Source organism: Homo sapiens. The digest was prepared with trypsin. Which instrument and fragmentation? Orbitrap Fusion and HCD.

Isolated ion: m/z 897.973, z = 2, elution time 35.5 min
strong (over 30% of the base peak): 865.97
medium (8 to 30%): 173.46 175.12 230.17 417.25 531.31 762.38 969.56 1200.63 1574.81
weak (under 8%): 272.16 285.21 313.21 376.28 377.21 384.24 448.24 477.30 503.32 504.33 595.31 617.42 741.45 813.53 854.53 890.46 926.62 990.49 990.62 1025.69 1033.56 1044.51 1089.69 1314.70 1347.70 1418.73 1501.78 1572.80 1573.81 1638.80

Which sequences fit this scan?
(+229.16)-M(+15.99)AFPLLDMVDLER [almost certain, 99%]

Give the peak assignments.
ion	m/z
y1	175.12
whole tag	230.17
b1	377.21
b2-CH4SO	384.24
y3	417.25
b2	448.24
b3-CH4SO	531.31
b3	595.31
b5-CH4SO	741.45
y6	762.38
b6-CH4SO	854.53
parent-CH4SO²⁺	865.97
b7-CH4SO	969.56
y8	990.49
b7	1033.56
y10	1200.63
b10-CH4SO	1314.70
y11	1347.70
y12	1418.73

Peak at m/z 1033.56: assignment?
Assignment for m/z 1033.56: b7, i.e. the first 7 residues (MAFPLLD), charge 1+.

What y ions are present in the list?
y1, y3, y6, y8, y10, y11 and y12.